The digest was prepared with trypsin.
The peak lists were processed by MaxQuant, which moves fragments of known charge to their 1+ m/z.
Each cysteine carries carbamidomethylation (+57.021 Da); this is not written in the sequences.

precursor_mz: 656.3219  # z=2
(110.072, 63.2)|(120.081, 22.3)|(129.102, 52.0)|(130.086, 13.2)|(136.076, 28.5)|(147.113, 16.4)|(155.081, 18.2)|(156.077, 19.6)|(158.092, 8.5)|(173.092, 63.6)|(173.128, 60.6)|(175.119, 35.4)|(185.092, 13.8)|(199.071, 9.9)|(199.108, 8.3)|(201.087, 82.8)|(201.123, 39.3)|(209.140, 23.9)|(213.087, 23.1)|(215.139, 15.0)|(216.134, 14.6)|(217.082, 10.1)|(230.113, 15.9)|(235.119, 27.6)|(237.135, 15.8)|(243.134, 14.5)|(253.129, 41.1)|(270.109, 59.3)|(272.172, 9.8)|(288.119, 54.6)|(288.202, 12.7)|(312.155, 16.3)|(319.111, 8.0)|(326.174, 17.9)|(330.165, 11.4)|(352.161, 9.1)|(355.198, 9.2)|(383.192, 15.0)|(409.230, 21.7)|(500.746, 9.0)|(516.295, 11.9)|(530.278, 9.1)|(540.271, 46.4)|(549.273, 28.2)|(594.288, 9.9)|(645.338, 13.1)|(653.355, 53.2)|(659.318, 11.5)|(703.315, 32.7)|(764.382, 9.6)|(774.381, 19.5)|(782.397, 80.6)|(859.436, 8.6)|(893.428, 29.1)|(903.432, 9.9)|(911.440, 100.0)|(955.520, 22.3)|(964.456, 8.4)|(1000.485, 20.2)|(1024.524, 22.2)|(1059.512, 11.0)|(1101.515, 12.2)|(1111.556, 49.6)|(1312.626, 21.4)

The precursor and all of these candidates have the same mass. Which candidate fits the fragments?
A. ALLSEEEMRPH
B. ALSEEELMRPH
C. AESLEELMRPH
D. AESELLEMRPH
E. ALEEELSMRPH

C
The number of matched b and y ions is 5 for A, 8 for B, 12 for C, 10 for D and 5 for E.

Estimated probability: 0.99
Annotated peaks:
m/z 156.077: y1
m/z 253.129: y2
m/z 409.230: y3
m/z 540.271: y4
m/z 653.355: y5
m/z 782.397: y6
m/z 911.440: y7
m/z 1024.524: y8
m/z 1111.556: y9
m/z 201.087: b2
m/z 288.119: b3
m/z 1059.512: b9
m/z 235.119: y2-H2O
m/z 764.382: y6-H2O
m/z 893.428: y7-H2O
m/z 270.109: b3-H2O
m/z 383.192: b4-H2O
m/z 173.092: a2
m/z 173.128: int(SL-CO)
m/z 199.071: int(ES-H2O)
m/z 201.123: int(SL)
m/z 215.139: int(LE-CO)
m/z 217.082: int(ES)
m/z 243.134: int(LE)
m/z 312.155: int(ESL-H2O)
m/z 330.165: int(ESL)
m/z 530.278: int(ELMR)
m/z 110.072: immonium H